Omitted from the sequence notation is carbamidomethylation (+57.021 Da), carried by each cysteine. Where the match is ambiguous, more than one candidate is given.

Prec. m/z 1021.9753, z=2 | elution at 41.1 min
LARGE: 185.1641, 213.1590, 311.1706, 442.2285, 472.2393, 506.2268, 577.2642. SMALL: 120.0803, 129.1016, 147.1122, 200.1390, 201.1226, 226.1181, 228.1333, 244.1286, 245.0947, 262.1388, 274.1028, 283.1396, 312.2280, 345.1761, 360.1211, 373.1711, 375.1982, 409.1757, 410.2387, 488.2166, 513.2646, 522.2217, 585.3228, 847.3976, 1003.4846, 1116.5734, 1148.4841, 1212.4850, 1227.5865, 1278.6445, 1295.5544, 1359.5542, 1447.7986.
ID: IVVTDGVFSM(+31.99)DGNVAPM(+15.99)DK (prob. 0.85); else something unlisted (prob. 0.15)
Theoretical neutral mass: 2041.9336 Da; Matched intensity: 77%; From protein: 2-amino-3-ketobutyrate coenzyme A ligase (kbl, A0A2G9II59); Residues: 174-192; Protein's organism: Prevotella intermedia; Order not shown by the fragments: I1-V2, T4-G6, S9-D11, G12-V14
Fragment ions: 120.0803 immonium F, 129.1016 y1-H2O, 147.1122 y1, 185.1641 a2, 201.1226 internal-VT, 213.1590 b2, 244.1286 y2-H2O, 245.0947 internal-PM(+15.99), 262.1388 y2, 274.1028 internal-TDG, 312.2280 b3, 345.1761 y3-CH4SO, 360.1211 internal-PM(+15.99)D, 373.1711 internal-VTDG, 409.1757 y3, 442.2285 y4-CH4SO, 488.2166 y4-H2O, 506.2268 y4, 513.2646 y5-CH4SO, 577.2642 y5, 585.3228 b6, 847.3976 y8, 1148.4841 y11-CH4SO, 1212.4850 y11, 1295.5544 y12-CH4SO, 1359.5542 y12

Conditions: Sample: Prevotella intermedia ATCC 25611 = DSM 20706. The proteins were cleaved with trypsin. Instrument for these spectra: Orbitrap Fusion Lumos.